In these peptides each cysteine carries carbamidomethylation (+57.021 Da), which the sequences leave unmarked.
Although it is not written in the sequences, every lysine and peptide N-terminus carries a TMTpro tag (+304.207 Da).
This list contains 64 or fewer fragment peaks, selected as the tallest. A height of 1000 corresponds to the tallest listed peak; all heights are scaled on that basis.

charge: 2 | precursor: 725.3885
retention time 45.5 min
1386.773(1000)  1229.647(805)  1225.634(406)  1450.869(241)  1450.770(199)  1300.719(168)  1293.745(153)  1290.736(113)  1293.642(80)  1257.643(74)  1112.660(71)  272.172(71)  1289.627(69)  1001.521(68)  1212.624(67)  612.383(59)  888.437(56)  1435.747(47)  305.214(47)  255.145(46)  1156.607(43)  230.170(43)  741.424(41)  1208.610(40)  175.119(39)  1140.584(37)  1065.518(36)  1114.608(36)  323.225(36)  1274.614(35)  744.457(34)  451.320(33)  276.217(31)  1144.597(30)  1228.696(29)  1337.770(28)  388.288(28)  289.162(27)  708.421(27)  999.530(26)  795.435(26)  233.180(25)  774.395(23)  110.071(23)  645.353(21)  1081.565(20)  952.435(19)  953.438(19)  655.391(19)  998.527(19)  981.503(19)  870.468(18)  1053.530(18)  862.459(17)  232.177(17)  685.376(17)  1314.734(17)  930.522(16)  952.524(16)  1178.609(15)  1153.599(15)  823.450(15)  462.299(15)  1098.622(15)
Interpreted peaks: 175.119 is y1 +R, 272.172 is y2 +P, 612.383 is y5 +NLI, 741.424 is y6 +E, 870.468 is y7 +E, 998.527 is y8 +Q, 952.435 is b5, 1065.518 is b6 +L, 1178.609 is b7 +I, 255.145 is y2-NH3, 981.503 is y8-NH3, 645.353 is b3-CH4SO, 774.395 is b4-CH4SO, 888.437 is b5-CH4SO, 1001.521 is b6-CH4SO, 1114.608 is b7-CH4SO, 1257.643 is b8-H2O, 305.214 is cleaved tag, 953.438 is b5 M+1
Sequence: M[Oxidation]QEENLIPR (90%)
Modifications: oxidation on M1 | Elemental formula: C55[13C]7H105N15[15N]2O20S | Mass error: +0.4 ppm | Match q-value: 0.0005 | Protein match: Leucine-rich PPR motif-containing protein, mitochondrial (Lrpprc, Q5SGE0) | Observed mass: 1448.762 Da | Order not shown by the fragments: none

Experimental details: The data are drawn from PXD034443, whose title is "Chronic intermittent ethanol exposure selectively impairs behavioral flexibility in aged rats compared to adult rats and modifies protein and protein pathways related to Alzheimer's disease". Species: Rattus norvegicus. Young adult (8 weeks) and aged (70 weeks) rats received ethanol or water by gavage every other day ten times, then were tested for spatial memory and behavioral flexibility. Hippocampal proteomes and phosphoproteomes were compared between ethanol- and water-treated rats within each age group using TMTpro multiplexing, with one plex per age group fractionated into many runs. The proteins had been digested by trypsin. The mass spectrometer was Q Exactive HF.